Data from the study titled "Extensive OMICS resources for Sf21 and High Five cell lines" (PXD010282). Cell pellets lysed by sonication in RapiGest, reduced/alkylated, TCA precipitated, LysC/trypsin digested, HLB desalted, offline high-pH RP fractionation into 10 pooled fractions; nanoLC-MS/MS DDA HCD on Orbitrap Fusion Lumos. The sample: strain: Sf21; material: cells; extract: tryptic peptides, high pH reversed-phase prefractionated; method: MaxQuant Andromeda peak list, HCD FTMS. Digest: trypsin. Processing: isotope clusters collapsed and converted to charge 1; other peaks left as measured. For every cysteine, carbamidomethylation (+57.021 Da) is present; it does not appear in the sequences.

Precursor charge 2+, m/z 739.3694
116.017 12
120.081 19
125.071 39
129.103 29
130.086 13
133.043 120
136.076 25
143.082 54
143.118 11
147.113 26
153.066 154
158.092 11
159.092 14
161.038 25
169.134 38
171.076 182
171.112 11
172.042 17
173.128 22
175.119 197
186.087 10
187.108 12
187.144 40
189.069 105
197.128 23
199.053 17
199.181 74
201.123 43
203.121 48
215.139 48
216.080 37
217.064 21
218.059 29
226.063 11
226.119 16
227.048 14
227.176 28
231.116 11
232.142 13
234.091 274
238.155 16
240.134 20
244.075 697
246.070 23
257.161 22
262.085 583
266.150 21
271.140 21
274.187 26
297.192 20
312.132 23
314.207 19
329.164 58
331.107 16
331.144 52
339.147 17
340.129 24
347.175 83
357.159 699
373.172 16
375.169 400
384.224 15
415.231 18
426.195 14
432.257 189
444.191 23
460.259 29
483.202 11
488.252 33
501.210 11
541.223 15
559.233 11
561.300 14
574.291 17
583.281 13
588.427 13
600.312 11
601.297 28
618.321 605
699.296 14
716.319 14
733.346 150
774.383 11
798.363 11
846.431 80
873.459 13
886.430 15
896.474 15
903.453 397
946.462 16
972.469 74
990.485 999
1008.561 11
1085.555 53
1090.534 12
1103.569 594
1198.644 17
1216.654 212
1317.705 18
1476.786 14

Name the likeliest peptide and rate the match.
#1 CTIISGLDGEGTVR (99%)

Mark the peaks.
133.04 a1; 143.12 int GL-CO; 158.09 y1-NH3; 171.11 int GL; 173.13 int IS-CO; 175.12 y1; 187.14 int TI-CO; 197.13 int TI-H2O; 199.18 int II-CO; 201.12 int IS; 215.14 int TI; 227.18 int II; 234.09 a2; 244.08 b2-H2O; 257.16 y2-NH3; 262.09 b2; 274.19 y2; 314.21 int IIS; 347.18 a3; 357.16 b3-H2O; 373.17 int SGLD; 375.17 b3; 415.23 y4-NH3; 432.26 y4; 460.26 a4; 488.25 b4; 561.30 y5; 600.31 y6-H2O; 601.30 y6-NH3; 618.32 y6; 716.32 y7-NH3; 733.35 y7; 846.43 y8; 886.43 y9-NH3; 903.45 y9; 972.47 y10-H2O; 990.49 y10; 1085.56 y11-H2O; 1103.57 y11; 1198.64 y12-H2O; 1216.65 y12; 1317.71 y13

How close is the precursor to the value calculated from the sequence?
Error 0.0 ppm vs. calculated m/z 739.3694.